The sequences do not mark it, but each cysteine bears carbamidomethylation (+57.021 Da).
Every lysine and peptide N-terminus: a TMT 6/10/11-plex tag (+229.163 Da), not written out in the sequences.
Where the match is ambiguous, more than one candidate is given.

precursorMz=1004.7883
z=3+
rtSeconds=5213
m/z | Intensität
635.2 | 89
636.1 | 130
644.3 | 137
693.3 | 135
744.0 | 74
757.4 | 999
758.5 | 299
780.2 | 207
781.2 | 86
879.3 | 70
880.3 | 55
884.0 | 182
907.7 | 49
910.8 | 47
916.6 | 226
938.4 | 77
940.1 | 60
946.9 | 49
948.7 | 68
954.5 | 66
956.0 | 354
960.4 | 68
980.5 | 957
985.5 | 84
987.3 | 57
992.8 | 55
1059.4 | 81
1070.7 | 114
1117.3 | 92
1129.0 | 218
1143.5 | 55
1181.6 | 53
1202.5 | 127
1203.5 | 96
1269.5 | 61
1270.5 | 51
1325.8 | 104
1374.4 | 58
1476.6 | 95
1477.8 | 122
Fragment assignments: y6 at 636.1; y7 at 693.3; y8 at 780.2; y9 at 879.3; y12 at 1202.5; b4 at 644.3; b5 at 757.4; b19^2 at 1117.3; b5 iso1 at 758.5; y8 iso1 at 781.2; y12 iso1 at 1203.5
Proposed sequence: DSLVLPPTQSSSDSS(+79.97)PPEVSGPSSSQM
Estimated confidence: weak, 50%
Next best: DSLVLPPTQSSSDS(+79.97)SPPEVSGPSSSQM (very weak, 10%); DSLVLPPTQSSS(+79.97)DSSPPEVSGPSSSQM (very weak, 10%); DSLVLPPTQSS(+79.97)SDSSPPEVSGPSSSQM (very weak, 10%); something unlisted (very weak, 20%)

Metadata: The material is from Homo sapiens. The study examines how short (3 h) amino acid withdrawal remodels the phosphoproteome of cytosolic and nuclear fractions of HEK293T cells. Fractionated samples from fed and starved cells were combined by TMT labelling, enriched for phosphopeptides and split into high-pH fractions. The sample: strain: HEK293T; material: cells; extract: phosphopeptide enrichment (Fe-NTA); fraction: 4. For digestion, trypsin was used. Acquisition: CID on Orbitrap Fusion Lumos. The fragment scans are low resolution (about ±0.5 m/z).